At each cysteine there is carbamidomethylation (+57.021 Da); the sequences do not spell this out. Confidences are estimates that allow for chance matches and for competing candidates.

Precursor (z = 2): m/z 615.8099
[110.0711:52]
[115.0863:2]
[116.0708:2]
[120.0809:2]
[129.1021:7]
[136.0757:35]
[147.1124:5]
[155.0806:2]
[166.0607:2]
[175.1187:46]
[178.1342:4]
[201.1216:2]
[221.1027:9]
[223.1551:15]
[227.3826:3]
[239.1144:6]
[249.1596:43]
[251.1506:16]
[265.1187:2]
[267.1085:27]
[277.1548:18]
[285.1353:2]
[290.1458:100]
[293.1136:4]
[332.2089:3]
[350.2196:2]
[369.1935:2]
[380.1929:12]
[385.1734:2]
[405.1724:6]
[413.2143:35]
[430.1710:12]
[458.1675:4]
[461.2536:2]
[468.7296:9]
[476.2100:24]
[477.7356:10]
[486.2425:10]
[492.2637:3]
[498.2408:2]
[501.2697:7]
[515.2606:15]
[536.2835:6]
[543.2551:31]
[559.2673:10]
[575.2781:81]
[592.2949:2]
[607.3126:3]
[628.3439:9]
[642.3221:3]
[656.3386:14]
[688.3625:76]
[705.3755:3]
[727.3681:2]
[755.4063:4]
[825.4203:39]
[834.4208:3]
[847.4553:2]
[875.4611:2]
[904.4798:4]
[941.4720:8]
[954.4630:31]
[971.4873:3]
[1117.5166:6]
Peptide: LYEHIVADDR, probability 99%
Precursor error: +1.0 ppm | Matched intensity: 88% | Bond coverage: 9 of 9 | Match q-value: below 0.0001 | From protein: Lanosterol synthase (LSS, P48449) | Protein positions: 319-328 | Taxon: Homo sapiens | Measured neutral mass: 1229.605 Da | Residues the ladder does not order: none
Fragment ions: immonium H 110.0711, immonium Y 136.0757, y1 175.1187, internal-HI-CO 223.1551, internal-EH-CO 239.1144, a2 249.1596, internal-HI 251.1506, internal-YE-CO 265.1187, internal-EH 267.1085, b2 277.1548, y2 290.1458, internal-YE 293.1136, internal-HIV 350.2196, internal-EHI 380.1929, y3 405.1724, y7++ 413.2143, internal-YEH 430.1710, y8-H2O++ 468.7296, y4 476.2100, y8++ 477.7356, a4 515.2606, b4 543.2551, y9++ 559.2673, y5 575.2781, a5 628.3439, b5 656.3386, y6 688.3625, b6 755.4063, y7 825.4203, b8 941.4720, y8 954.4630, y9 1117.5166

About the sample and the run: Sample source (organism): Homo sapiens. Conditions of this sample: strain: ARPE-19; material: late endosomes; genotype: wild type. The protein sample was treated with trypsin for digestion. Data were collected on Q Exactive HF.